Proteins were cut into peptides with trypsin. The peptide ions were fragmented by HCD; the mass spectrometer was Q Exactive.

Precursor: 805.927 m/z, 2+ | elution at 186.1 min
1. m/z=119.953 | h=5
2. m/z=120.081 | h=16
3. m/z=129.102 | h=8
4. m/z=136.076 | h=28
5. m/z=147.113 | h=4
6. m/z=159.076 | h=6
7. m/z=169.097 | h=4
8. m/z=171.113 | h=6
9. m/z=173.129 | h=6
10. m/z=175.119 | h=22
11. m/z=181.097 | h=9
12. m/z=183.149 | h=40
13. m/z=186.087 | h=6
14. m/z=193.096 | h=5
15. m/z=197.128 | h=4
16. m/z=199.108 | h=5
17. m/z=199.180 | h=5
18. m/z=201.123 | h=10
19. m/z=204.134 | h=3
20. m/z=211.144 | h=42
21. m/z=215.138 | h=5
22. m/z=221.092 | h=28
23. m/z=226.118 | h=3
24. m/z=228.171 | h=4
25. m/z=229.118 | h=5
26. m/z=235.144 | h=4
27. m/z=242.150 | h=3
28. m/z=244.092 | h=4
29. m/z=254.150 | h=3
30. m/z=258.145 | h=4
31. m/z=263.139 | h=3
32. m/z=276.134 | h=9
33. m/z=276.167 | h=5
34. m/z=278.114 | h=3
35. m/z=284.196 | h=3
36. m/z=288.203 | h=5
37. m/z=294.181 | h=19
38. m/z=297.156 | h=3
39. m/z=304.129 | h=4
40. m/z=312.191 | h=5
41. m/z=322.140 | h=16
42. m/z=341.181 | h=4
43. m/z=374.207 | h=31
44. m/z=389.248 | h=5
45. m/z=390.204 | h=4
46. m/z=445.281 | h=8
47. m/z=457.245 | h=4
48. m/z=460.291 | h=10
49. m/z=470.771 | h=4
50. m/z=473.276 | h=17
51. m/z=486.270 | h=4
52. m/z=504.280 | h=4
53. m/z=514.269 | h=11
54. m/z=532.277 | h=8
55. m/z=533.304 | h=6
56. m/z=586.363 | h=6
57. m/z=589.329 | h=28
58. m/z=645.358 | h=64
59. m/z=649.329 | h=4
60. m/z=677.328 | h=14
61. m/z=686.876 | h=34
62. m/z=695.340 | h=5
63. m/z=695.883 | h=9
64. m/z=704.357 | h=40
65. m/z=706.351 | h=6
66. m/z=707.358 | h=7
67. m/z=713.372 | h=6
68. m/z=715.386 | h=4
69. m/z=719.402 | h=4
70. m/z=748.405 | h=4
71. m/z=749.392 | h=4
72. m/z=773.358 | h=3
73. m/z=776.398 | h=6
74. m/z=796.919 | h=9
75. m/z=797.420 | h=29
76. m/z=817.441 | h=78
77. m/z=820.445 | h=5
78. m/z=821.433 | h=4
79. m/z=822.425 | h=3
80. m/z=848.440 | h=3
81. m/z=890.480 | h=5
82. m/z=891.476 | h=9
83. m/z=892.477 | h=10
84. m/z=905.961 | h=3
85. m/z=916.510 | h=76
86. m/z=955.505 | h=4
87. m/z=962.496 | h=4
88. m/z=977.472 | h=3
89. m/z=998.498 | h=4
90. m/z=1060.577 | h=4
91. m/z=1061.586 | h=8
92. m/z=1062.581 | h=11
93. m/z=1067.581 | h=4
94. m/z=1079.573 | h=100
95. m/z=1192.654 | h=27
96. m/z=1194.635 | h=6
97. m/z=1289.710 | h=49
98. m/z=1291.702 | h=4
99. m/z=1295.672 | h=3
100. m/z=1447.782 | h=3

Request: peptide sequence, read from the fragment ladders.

The precursor at m/z 805.927 with charge 2+ has a neutral mass of 1609.839 Da.

y ladder, read from the C-terminal end, beginning with water plus a proton (19.018):
y1 175.119: +156.101 = R
y2 288.203: +113.084 = L/I
y3 389.248: +101.045 = T
y4 460.291: +71.043 = A
y5 589.329: +129.038 = E
y6 704.357: +115.028 = D
y7 817.441: +113.084 = L/I
y8 916.510: +99.069 = V
y9 1079.573: +163.063 = Y
y10 1192.654: +113.081 = L/I
y11 1289.710: +97.056 = P
y13 1447.782: +158.072 = a gap, perhaps A + S, or G + T
MH+ exceeds the last y ion by 163.06, corresponding to Y

From a start of one proton (1.007), the b ions read from the N-terminal end:
b2 221.092: +220.085 = a gap, perhaps G + Y
b3 322.140: +101.048 = T
b5 532.277: +210.137 = a gap, perhaps L/I + P
b6 695.340: +163.063 = Y

The complement of y 1447.782 lies 57.02 from b 221.092: G

This spectrum was matched to YGTPLYVLDEATLR, which has a computed mass of 1609.835 Da. These steps cannot tell L from I.

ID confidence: 99%
Peak labels:
- immonium Y, 136.076
- int. GT, 159.076
- int. TP-CO, 171.113
- y1, 175.119
- int. TP-H2O, 181.097
- int. PL-CO, 183.149
- a2, 193.096
- int. TL-H2O, 197.128
- int. TP, 199.108
- int. LD-CO, 201.123
- int. PL, 211.144
- int. TL, 215.138
- b2, 221.092
- int. LD, 229.118
- int. YV-CO, 235.144
- int. YV, 263.139
- y2, 288.203
- int. TPL-H2O, 294.181
- b3-H2O, 304.129
- int. TPL, 312.191
- b3, 322.140
- int. PLY, 374.207
- y3, 389.248
- y4, 460.291
- int. PLYV, 473.276
- a5, 504.280
- b5-H2O, 514.269
- b5, 532.277
- int. PLYVL, 586.363
- y5, 589.329
- y11++, 645.358
- b6-H2O, 677.328
- y12-H2O++, 686.876
- b6, 695.340
- y12++, 695.883
- y6, 704.357
- y13-H2O++, 715.386
- b7-H2O, 776.398
- prec-H2O++, 796.919
- y7, 817.441
- y8, 916.510
- y9, 1079.573
- y10, 1192.654
- y11, 1289.710
- y13, 1447.782